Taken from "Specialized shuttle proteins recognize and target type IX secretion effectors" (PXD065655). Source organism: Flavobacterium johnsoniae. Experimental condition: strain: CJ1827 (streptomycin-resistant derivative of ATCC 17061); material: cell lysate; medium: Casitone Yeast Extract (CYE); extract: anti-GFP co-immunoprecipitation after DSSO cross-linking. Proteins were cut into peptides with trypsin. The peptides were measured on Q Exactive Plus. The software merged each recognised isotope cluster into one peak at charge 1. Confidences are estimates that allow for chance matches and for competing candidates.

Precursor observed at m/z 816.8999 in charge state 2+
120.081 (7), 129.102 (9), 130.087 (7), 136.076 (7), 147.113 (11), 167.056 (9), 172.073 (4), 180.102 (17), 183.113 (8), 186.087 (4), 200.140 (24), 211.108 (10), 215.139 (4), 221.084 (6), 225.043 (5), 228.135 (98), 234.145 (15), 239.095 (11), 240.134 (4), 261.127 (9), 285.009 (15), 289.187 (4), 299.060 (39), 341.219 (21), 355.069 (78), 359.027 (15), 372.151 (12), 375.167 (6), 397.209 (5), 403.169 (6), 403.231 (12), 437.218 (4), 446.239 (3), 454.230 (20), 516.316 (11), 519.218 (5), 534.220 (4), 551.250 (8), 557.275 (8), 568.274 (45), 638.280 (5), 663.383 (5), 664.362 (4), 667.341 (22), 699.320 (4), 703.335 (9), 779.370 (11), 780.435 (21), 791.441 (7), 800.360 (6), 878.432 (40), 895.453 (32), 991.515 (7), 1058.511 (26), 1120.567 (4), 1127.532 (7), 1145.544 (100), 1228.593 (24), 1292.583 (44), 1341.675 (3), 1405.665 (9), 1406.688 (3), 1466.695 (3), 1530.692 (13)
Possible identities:
1) INIM[Oxidation]SYDLVNGYSK: 0.99
Mods: oxidation on M4; Molecular formula: C72H113N17O24S; Calculated monoisotopic mass: 1631.7865 Da; Intensity explained: 62%; Bonds covered: 11 of 13; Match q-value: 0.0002; Measured neutral mass: 1631.785 Da; Order not fixed by the main ion series: I1-N2, D7-L8
Fragment matches: y1+ = 147.113, y2+ = 234.145, y3+ = 397.209, y4+ = 454.230, y5+ = 568.274, y6+ = 667.341, y8+ = 895.453, y9+ = 1058.511, y10+ = 1145.544, y11+ = 1292.583, y12+ = 1405.665, y12++ = 703.335, b2+ = 228.135, b3+ = 341.219, y1-H2O+ = 129.102, y1-NH3+ = 130.087, y5-NH3+ = 551.250, y8-NH3+ = 878.432, y10-H2O+ = 1127.532, y11-CH4SO+ = 1228.593, y11-NH3++ = 638.280, y12-CH4SO+ = 1341.675, b2-NH3+ = 211.108, b5-H2O+ = 557.275, a2+ = 200.140, int(NG) = 172.073, int(IM[Oxidation]) = 261.127, imm(Y) = 136.076